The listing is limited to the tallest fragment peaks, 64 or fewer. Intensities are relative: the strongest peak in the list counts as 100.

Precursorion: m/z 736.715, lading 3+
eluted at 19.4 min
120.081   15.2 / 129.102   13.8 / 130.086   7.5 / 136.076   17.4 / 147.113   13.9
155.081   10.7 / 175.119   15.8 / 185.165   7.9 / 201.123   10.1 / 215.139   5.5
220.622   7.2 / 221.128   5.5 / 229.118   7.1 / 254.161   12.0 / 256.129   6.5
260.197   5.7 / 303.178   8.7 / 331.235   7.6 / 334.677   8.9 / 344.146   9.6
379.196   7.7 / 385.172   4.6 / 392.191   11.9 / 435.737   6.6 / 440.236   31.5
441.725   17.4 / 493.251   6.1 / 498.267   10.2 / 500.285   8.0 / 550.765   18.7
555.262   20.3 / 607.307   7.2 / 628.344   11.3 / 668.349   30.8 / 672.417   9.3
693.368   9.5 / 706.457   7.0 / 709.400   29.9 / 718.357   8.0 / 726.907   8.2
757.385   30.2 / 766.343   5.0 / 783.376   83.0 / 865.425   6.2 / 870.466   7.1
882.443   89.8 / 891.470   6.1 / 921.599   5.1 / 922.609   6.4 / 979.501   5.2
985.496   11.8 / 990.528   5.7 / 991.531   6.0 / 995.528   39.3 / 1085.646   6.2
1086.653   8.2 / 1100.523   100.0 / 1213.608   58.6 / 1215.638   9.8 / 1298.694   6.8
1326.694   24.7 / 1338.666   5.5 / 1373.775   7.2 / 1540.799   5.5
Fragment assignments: 175.119: y1; 201.123: LD-CO internal; 220.622: y3++; 229.118: LD internal; 303.178: y2; 334.677: y5++; 344.146: LDD internal; 379.196: b6++; 392.191: y6++; 435.737: b7++; 440.236: y3; 441.725: y7++; 493.251: b8++; 498.267: y8++; 500.285: b4; 550.765: b9++; 555.262: y4; 607.307: b10++; 628.344: b5; 668.349: y5; 757.385: b6; 766.343: y6-NH3; 783.376: y6; 865.425: y7-NH3; 870.466: b7; 882.443: y7; 985.496: b8; 995.528: y8; 1100.523: b9; 1213.608: b10; 1298.694: a11; 1326.694: b11; 1338.666: y11; 1540.799: b13
Leading candidate: TRLQ[+0.9840]QELDDLLVDLDHQR (very likely) or TRLQQ[+0.9840]ELDDLLVDLDHQR (long shot)
Positional isomers that this scan does not fully resolve.
Mods: deamidation on Q4
Chemical formula: C93H154N28O34
Theoretical neutral mass: 2207.1182 Da
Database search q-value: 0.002
Precursor neutral mass: 2207.123 Da
Residues whose order the peaks leave open: T1-Q4

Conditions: Sample details: strain: H9c2. Enzyme: trypsin. Peptides were fragmented with HCD.